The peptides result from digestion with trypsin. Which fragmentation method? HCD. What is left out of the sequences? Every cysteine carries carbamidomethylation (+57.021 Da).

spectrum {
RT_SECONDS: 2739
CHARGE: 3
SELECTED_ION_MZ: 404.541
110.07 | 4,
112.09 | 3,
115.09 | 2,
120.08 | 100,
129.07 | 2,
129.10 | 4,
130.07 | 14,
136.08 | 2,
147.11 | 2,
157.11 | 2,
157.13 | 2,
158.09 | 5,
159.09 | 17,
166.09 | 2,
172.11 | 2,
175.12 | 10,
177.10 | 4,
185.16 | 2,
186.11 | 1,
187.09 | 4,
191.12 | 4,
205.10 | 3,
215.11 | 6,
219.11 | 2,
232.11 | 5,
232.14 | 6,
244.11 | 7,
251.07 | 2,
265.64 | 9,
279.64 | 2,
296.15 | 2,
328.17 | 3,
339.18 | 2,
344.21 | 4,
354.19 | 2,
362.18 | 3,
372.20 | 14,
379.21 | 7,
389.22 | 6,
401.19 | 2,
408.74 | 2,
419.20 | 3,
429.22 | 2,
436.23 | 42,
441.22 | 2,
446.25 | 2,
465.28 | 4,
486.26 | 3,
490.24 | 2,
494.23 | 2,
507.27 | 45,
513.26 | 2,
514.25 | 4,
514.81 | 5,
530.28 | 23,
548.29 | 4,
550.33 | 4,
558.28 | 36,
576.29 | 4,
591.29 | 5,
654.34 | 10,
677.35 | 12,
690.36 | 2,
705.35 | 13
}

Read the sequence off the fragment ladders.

A neutral mass of 1210.601 Da follows from the precursor at m/z 404.541 with charge 3+.

y ladder, starting at 19.018 for water plus a proton, read from the C-terminus:
y1 175.12: +156.10 = R
y2 232.14: +57.02 = G
y3 379.21: +147.07 = F
y4 436.23: +57.02 = G
y5 507.27: +71.04 = A
y6 654.34: +147.07 = F
Remaining mass between the last y ion and MH+: 557.27 = a gap that this step does not resolve

Beginning at a proton (1.007), read the b ions from the N-terminus:
b? 372.20: +371.19 = a gap that this step does not resolve
b? 558.28: +186.08 = W
b? 705.35: +147.07 = F

That gives <gap 371.19>WFAGFGR; these steps do not settle the rest.

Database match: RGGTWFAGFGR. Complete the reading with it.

371.19 Da is RGGT, whose residues add up to 371.192.
Total: 1210.600 Da calculated, 1210.601 Da from the precursor.

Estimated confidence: 99%
Explained peaks: 112.09 = immonium R-NH3; 120.08 = immonium F; 129.07 = internal-AG; 157.11 = y1-H2O+; 158.09 = y1-NH3+; 159.09 = immonium W; 175.12 = y1+; 177.10 = internal-GF-CO; 191.12 = internal-FA-CO; 205.10 = internal-GF; 215.11 = y2-NH3+; 219.11 = internal-FA; 232.14 = y2+; 279.64 = b5++; 344.21 = a4+; 354.19 = b4-H2O+; 362.18 = y3-NH3+; 372.20 = b4+; 379.21 = y3+; 419.20 = y4-NH3+; 436.23 = y4+; 490.24 = y5-NH3+; 507.27 = y5+; 530.28 = a5+; 558.28 = b5+; 654.34 = y6+; 677.35 = a6+; 705.35 = b6+